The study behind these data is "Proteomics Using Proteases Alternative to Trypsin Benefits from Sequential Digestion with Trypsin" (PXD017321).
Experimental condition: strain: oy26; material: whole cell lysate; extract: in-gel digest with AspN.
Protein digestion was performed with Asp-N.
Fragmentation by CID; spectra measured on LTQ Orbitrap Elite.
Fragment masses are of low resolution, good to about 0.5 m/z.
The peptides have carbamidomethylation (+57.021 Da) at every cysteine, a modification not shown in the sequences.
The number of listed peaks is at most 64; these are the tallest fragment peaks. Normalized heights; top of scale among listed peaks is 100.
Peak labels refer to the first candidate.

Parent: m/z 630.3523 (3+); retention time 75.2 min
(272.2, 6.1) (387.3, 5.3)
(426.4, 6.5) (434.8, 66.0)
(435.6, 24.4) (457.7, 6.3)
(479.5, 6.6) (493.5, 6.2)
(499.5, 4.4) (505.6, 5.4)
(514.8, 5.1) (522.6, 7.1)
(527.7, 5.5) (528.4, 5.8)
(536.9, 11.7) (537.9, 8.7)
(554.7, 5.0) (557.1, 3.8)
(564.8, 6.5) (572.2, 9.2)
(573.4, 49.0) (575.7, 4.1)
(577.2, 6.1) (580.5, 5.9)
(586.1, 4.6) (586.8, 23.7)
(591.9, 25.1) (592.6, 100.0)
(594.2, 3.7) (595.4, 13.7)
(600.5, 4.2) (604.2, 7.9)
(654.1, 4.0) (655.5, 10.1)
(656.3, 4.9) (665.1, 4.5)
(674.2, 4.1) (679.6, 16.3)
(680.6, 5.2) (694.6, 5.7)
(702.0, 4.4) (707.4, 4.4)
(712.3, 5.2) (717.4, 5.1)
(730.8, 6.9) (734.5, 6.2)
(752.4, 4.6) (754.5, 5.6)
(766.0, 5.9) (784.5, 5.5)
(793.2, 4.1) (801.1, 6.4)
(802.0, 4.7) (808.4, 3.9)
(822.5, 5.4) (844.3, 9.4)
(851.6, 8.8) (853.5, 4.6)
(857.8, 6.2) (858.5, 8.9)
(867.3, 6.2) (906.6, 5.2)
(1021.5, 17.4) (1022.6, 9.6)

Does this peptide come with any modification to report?
No modification to report.

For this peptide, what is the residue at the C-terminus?
Arginine, i.e. R.

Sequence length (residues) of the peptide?
Residue count: 15.

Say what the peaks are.
- y3, 387.3
- y7 2+, 434.8
- y9 2+, 564.8
- y5-NH3, 655.5
- y11 2+, 679.6
- y7-NH3, 851.6
- b8, 1021.5
- b8 M+1, 1022.6

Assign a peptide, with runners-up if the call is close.
DLFRKTMEPVERVLR, high, 99%

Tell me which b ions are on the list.
b8.